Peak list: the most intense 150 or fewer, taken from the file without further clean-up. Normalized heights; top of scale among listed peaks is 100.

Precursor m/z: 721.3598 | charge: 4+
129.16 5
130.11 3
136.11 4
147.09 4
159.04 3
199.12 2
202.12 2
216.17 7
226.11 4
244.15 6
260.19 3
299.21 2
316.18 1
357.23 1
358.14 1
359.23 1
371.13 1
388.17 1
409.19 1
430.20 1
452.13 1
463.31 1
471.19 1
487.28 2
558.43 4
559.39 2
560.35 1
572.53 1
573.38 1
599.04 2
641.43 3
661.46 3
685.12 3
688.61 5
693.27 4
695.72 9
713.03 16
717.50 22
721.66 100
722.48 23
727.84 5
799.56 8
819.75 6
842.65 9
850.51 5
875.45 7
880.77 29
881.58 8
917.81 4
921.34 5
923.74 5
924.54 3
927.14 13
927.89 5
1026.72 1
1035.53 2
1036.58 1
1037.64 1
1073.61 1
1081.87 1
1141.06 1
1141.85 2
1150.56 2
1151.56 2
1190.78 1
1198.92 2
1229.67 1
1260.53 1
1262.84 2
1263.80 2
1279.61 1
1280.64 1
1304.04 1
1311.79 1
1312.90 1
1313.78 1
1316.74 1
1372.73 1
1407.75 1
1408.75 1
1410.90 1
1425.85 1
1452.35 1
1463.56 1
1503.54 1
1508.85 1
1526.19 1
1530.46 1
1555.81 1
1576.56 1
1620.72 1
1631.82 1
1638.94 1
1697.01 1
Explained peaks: 147.09: y1 +K, 260.19: y2 +I, 359.23: y3 +V, 558.43: y5 +AQ, 850.51: y7 +EY, 1035.53: y9 +GQ, 1150.56: y10 +D, 1279.61: y11 +E, 1407.75: y12 +K, 1026.72: y17^2, 685.12: y17^3, 727.84: y18^3 +K, 842.65: y21^3 +ESE, 880.77: y22^3 +N, 923.74: y23^3 +E, 244.15: b2 +NE, 358.14: b3 +N, 1229.67: b10, 129.16: y1-H2O, 226.11: b2-H2O, 216.17: a2, 695.72: y12-H2O^2 or y12-NH3^2, 136.11: Y immonium, 1036.58: y9 iso1, 1280.64: y11 iso1, 1408.75: y12 iso1
Leading candidate: NENESEKRELVFKEDGQEYAQVIK
P(correct): 99%
Chemical formula: C124H196N34O45
Share of listed intensity explained: 29%
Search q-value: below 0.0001
Neutral mass: 2881.410 Da
Order not fixed by the main ion series: E4-E6, R8-L10, V11-F12, G16-Q17, E18-Y19, A20-Q21

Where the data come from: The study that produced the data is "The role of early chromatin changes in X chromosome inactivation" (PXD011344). The sample was sourced from Mus musculus. The sample: strain: TX1072 female embryonic stem cell line or derived clone; material: embryonic stem cell nuclear extract; extract: anti-FLAG immunoprecipitation, on-bead digest. Peptides were produced with trypsin as the protease. For these measurements the instrument was Orbitrap Fusion and fragmentation was done by HCD. MS2 resolution: low (0.5 m/z tolerance).